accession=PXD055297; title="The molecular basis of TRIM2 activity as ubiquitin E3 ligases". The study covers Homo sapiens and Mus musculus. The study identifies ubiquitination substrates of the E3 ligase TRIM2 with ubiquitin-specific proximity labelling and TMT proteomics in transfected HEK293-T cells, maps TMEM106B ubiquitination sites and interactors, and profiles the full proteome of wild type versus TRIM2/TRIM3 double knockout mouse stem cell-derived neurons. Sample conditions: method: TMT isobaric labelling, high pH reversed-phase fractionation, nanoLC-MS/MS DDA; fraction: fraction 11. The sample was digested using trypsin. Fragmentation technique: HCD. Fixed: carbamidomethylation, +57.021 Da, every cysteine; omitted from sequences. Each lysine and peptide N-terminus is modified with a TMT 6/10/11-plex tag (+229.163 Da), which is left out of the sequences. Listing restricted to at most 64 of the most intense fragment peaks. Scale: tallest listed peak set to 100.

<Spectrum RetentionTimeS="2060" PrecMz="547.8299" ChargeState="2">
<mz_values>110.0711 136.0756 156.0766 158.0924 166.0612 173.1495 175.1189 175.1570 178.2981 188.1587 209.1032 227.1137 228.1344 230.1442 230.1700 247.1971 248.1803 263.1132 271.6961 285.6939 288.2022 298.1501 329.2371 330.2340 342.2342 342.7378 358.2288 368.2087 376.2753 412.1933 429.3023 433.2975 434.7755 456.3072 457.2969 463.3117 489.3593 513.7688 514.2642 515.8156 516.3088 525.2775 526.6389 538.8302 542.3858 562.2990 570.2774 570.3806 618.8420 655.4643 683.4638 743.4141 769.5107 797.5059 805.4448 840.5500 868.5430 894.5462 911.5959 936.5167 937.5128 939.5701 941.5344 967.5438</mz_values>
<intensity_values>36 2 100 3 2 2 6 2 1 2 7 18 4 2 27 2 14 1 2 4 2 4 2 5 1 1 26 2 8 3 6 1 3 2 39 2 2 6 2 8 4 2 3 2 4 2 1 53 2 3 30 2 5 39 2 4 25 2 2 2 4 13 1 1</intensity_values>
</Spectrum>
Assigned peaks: 156.0766 y1 +H; 227.1137 y2 +A; 298.1501 y3 +A; 412.1933 y4 +N; 525.2775 y5 +I; 358.2288 b1 +Q; 457.2969 b2 +V; 570.3806 b3 +I; 683.4638 b4 +I; 797.5059 b5 +N; 868.5430 b6 +A; 209.1032 y2-H2O; 330.2340 a1; 429.3023 a2; 542.3858 a3; 769.5107 a5; 840.5500 a6; 228.1344 int. IN; 110.0711 immonium H; 230.1700 cleaved tag
Best hit: QVIINAAH (0.99)
Theoretical neutral mass: 1093.6447 Da
Mass error: +0.5 ppm
Matched intensity: 77%
Bonds covered: 7 of 7
Observed mass: 1093.645 Da
Termini: one end was not made by the enzyme